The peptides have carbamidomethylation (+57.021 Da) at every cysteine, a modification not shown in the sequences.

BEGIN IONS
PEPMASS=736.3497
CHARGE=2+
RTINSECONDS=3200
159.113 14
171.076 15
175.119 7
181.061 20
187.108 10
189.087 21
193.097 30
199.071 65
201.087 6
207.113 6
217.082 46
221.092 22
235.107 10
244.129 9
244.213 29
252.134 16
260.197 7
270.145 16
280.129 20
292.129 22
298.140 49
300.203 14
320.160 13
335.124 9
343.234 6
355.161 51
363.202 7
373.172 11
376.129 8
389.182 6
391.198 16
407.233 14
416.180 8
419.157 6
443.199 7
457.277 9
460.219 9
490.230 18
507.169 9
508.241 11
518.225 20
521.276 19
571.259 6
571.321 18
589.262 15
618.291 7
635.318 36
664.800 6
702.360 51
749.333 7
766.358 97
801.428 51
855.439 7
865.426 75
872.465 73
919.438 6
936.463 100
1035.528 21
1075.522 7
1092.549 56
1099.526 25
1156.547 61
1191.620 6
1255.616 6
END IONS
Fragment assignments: 260.197 y2, 407.233 y3, 521.276 y4, 635.318 y5, 766.358 y6, 865.426 y7, 936.463 y8, 1099.526 y9, 1156.547 y10, 1255.616 y11, 217.082 b2, 373.172 b4, 343.234 y3-CH4SO, 457.277 y4-CH4SO, 571.321 y5-CH4SO, 618.291 y5-NH3, 702.360 y6-CH4SO, 749.333 y6-NH3, 801.428 y7-CH4SO, 872.465 y8-CH4SO, 919.438 y8-NH3, 460.219 y8-NH3++, 1035.528 y9-CH4SO, 1092.549 y10-CH4SO, 1191.620 y11-CH4SO, 199.071 b2-H2O, 298.140 b3-H2O, 355.161 b4-H2O, 518.225 b5-H2O, 589.262 b6-H2O, 189.087 a2, 159.113 internal SV-CO, 187.108 internal SV, 193.097 internal GY-CO, 207.113 internal YA-CO, 221.092 internal GY, 235.107 internal YA, 244.129 internal SVG, 292.129 internal GYA, 320.160 internal VGY, 376.129 internal NNM(ox), 391.198 internal VGYA, 507.169 internal MNNM(ox)
Best candidate: ESVGYAVMNNM(ox)IK (very high)
PTMs: oxidation on M11 | Elemental formula: C62H102N16O21S2 | Monoisotopic mass: 1470.6847 Da | Share of listed intensity explained: 83% | Backbone bonds with an ion: 10 of 12 | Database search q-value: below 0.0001

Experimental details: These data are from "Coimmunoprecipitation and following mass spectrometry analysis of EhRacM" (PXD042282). Species of origin: Entamoeba histolytica HM-1:IMSS. Sample details: strain: HM-1:IMSS; material: trophozoites; genotype: empty vector (pEhEx-HA mock); treatment: DSP crosslinking; medium: BIS medium; extract: anti-HA co-immunoprecipitation eluate. Protease for the digest: trypsin. Instrument | Orbitrap Fusion Lumos.